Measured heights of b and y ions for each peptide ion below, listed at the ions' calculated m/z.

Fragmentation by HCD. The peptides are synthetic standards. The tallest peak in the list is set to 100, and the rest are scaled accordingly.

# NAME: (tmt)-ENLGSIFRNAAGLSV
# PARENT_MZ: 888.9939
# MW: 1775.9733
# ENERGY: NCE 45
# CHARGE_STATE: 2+
m/z: 118.086 height: 7 annotation: y1 / m/z: 205.118 height: 29 annotation: y2 / m/z: 359.213 height: 83 annotation: b1 / m/z: 473.256 height: 75 annotation: b2 / m/z: 573.827 height: 8 annotation: b8 2+ / m/z: 586.340 height: 29 annotation: b3 / m/z: 630.849 height: 7 annotation: b9 2+ / m/z: 631.341 height: 5 annotation: y7 / m/z: 643.361 height: 38 annotation: b4 / m/z: 652.870 height: 3 annotation: y13 2+
m/z: 666.367 height: 5 annotation: b10 2+ / m/z: 701.886 height: 5 annotation: b11 2+ / m/z: 730.393 height: 100 annotation: b5 / m/z: 787.442 height: 5 annotation: y8 / m/z: 843.477 height: 48 annotation: b6 / m/z: 934.510 height: 6 annotation: y9 / m/z: 990.546 height: 18 annotation: b7 / m/z: 1191.648 height: 6 annotation: y12 / m/z: 1304.732 height: 3 annotation: y13 / m/z: 1418.775 height: 7 annotation: y14
//

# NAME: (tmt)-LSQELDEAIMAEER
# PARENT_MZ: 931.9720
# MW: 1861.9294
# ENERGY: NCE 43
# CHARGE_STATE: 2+
m/z: 175.119 height: 100 annotation: y1 / m/z: 304.162 height: 79 annotation: y2 / m/z: 343.254 height: 79 annotation: b1 / m/z: 430.286 height: 41 annotation: b2 / m/z: 558.345 height: 33 annotation: b3 / m/z: 635.282 height: 16 annotation: y5 / m/z: 687.387 height: 67 annotation: b4 / m/z: 800.472 height: 24 annotation: b5 / m/z: 819.403 height: 46 annotation: y7 / m/z: 915.498 height: 72 annotation: b6
m/z: 948.445 height: 63 annotation: y8 / m/z: 1044.541 height: 47 annotation: b7 / m/z: 1063.472 height: 14 annotation: y9 / m/z: 1115.578 height: 44 annotation: b8 / m/z: 1176.557 height: 19 annotation: y10 / m/z: 1520.690 height: 22 annotation: y13
//

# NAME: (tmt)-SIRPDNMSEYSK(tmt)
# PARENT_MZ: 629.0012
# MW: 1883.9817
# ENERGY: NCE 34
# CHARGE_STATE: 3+
m/z: 293.697 height: 6 annotation: b3 2+ / m/z: 313.689 height: 1 annotation: y3 2+ / m/z: 317.202 height: 2 annotation: b1 / m/z: 376.276 height: 11 annotation: y1 / m/z: 399.737 height: 100 annotation: b5 2+ / m/z: 430.286 height: 3 annotation: b2 / m/z: 456.759 height: 12 annotation: b6 2+ / m/z: 463.308 height: 27 annotation: y2 / m/z: 522.279 height: 5 annotation: b7 2+ / m/z: 565.795 height: 8 annotation: b8 2+
m/z: 586.387 height: 3 annotation: b3 / m/z: 626.371 height: 31 annotation: y3 / m/z: 630.316 height: 23 annotation: b9 2+ / m/z: 650.308 height: 1 annotation: y9 2+ / m/z: 711.848 height: 7 annotation: b10 2+ / m/z: 755.414 height: 12 annotation: y4 / m/z: 784.901 height: 2 annotation: y11 2+ / m/z: 798.467 height: 6 annotation: b5 / m/z: 842.446 height: 15 annotation: y5 / m/z: 912.510 height: 2 annotation: b6
m/z: 973.486 height: 5 annotation: y6 / m/z: 1087.529 height: 23 annotation: y7 / m/z: 1259.625 height: 4 annotation: b9 / m/z: 1299.609 height: 3 annotation: y9
//

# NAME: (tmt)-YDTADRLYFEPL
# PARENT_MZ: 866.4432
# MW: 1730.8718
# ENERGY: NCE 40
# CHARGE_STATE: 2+
m/z: 132.102 height: 11 annotation: y1 / m/z: 229.155 height: 100 annotation: y2 / m/z: 393.234 height: 26 annotation: b1 / m/z: 476.240 height: 28 annotation: b6 2+ / m/z: 508.260 height: 68 annotation: b2 / m/z: 532.782 height: 5 annotation: b7 2+ / m/z: 609.308 height: 27 annotation: b3 / m/z: 614.314 height: 18 annotation: b8 2+ / m/z: 680.345 height: 34 annotation: b4 / m/z: 687.848 height: 12 annotation: b9 2+
m/z: 752.370 height: 26 annotation: b10 2+ / m/z: 795.372 height: 52 annotation: b5 / m/z: 937.514 height: 39 annotation: y7 / m/z: 1123.578 height: 5 annotation: y9 / m/z: 1224.626 height: 23 annotation: y10 / m/z: 1339.653 height: 6 annotation: y11 / m/z: 1503.732 height: 4 annotation: b10
//

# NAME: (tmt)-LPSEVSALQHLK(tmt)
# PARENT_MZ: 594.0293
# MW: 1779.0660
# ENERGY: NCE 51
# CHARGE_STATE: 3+
m/z: 313.713 height: 3 annotation: y3 2+ / m/z: 343.254 height: 100 annotation: b1 / m/z: 376.276 height: 88 annotation: y1 / m/z: 440.307 height: 4 annotation: b2 / m/z: 489.360 height: 60 annotation: y2 / m/z: 527.339 height: 22 annotation: b3 / m/z: 626.419 height: 15 annotation: y3 / m/z: 656.382 height: 90 annotation: b4 / m/z: 754.477 height: 2 annotation: y4 / m/z: 755.450 height: 18 annotation: b5
m/z: 842.482 height: 20 annotation: b6 / m/z: 913.519 height: 7 annotation: b7 / m/z: 1026.603 height: 2 annotation: b8
//

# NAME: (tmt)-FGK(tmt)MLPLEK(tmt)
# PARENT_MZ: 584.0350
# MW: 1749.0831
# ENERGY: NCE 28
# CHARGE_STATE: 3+
m/z: 358.231 height: 8 annotation: y4 2+ / m/z: 376.276 height: 7 annotation: y1 / m/z: 377.239 height: 2 annotation: b1 / m/z: 396.263 height: 3 annotation: b3 2+ / m/z: 461.783 height: 12 annotation: b4 2+ / m/z: 505.318 height: 5 annotation: y2 / m/z: 518.325 height: 100 annotation: b5 2+ / m/z: 566.851 height: 2 annotation: b6 2+ / m/z: 623.393 height: 5 annotation: b7 2+ / m/z: 687.433 height: 4 annotation: y8 2+
m/z: 687.915 height: 6 annotation: b8 2+ / m/z: 715.455 height: 25 annotation: y4 / m/z: 828.539 height: 1 annotation: y5 / m/z: 1035.643 height: 1 annotation: b5
//